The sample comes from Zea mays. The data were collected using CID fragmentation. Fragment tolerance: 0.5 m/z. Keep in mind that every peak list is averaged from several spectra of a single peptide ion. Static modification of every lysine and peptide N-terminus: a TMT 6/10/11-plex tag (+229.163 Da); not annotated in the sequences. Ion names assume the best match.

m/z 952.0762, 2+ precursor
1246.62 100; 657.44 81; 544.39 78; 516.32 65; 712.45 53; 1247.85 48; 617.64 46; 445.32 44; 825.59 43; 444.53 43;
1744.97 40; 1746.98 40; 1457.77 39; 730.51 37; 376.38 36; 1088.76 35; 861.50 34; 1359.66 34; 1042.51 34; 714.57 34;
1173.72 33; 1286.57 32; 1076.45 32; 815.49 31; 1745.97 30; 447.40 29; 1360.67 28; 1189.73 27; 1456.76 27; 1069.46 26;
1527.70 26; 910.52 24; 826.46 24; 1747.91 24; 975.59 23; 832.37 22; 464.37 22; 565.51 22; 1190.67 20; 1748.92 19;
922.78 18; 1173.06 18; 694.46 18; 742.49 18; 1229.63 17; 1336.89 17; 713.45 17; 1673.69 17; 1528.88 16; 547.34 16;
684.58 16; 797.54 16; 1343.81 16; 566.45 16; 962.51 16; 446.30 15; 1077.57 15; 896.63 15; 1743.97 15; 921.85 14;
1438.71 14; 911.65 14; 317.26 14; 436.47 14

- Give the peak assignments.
  376.38 (y1 +K), 447.40 (y2 +A), 617.64 (y4 +GL), 730.51 (y5 +L), 861.50 (y6 +M), 975.59 (y7 +N), 1088.76 (y8 +L), 1189.73 (y9 +T), 1246.62 (y10 +G), 1359.66 (y11 +I), 445.32 (b2 +TN), 544.39 (b3 +V), 657.44 (b4 +I), 714.57 (b5 +G), 815.49 (b6 +T), 1042.51 (b8 +LN), 1173.72 (b9 +M), 1286.57 (b10 +L), 1343.81 (b11 +G), 1456.76 (b12 +L), 1527.70 (b13 +A), 712.45 (y5-H2O), 797.54 (b6-H2O), 910.52 (b7-H2O), 1438.71 (b12-H2O), 516.32 (a3), 446.30 (b2 13C), 713.45 (y5-H2O 13C), 1190.67 (y9 13C), 1360.67 (y11 13C), 1528.88 (b13 13C)

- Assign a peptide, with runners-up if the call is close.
  TNVIGTLNMLGLAK
Probability correct: 0.99
Other possibilities: none found